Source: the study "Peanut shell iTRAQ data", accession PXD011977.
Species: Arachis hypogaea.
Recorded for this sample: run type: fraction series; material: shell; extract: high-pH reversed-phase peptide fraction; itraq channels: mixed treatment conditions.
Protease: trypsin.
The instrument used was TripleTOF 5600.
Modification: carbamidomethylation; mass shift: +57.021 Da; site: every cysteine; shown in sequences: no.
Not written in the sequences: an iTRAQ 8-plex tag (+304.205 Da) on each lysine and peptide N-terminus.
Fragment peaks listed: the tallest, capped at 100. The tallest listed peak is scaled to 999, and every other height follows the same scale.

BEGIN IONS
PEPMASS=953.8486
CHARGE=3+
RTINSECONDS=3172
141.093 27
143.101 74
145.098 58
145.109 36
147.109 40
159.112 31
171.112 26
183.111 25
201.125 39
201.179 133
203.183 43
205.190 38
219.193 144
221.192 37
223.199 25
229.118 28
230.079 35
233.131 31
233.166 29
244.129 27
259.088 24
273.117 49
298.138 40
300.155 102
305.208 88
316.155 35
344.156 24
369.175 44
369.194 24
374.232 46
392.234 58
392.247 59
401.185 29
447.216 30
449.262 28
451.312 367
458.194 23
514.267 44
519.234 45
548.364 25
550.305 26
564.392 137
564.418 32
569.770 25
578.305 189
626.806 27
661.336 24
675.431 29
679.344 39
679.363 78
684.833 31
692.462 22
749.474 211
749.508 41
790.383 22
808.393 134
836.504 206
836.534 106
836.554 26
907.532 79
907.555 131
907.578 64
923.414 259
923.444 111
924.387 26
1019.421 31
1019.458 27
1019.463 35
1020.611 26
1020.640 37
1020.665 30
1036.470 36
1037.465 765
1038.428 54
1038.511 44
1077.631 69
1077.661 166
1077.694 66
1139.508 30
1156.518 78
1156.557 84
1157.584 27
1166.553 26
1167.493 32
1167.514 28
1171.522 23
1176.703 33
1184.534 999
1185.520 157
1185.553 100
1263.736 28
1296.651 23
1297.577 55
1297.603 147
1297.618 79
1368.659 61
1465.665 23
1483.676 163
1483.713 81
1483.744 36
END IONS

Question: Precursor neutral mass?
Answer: Take the m/z, subtract 1.00728, multiply what remains by 3, and you get 2858.524 Da.

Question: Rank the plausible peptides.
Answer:
1. SGETEDNFIADLSVGLASGQIK (0.99)

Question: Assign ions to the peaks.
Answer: 451.312 -> y(1), 564.392 -> y(2), 692.462 -> y(3), 749.474 -> y(4), 836.504 -> y(5), 907.555 -> y(6), 1020.640 -> y(7), 1077.661 -> y(8), 1176.703 -> y(9), 1263.736 -> y(10), 392.247 -> b(1), 449.262 -> b(2), 578.305 -> b(3), 679.363 -> b(4), 808.393 -> b(5), 923.414 -> b(6), 1037.465 -> b(7), 1184.534 -> b(8), 1297.618 -> b(9), 1368.659 -> b(10), 1483.676 -> b(11), 675.431 -> y(3)-NH3, 661.336 -> b(4)-H2O, 790.383 -> b(5)-H2O, 1019.458 -> b(7)-H2O, 1167.514 -> b(8)-NH3, 1465.665 -> b(11)-H2O, 550.305 -> a(3), 171.112 -> internal GL, 229.118 -> internal DL, 244.129 -> internal SVG, 273.117 -> internal SGQ, 300.155 -> internal IAD, 344.156 -> internal ASGQ, 305.208 -> tag ion

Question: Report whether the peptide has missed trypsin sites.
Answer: None present.

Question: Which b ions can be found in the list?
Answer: b1, b2, b3, b4, b5, b6, b7, b8, b9, b10 and b11.

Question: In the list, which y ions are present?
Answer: y1, y2, y3, y4, y5, y6, y7, y8, y9 and y10.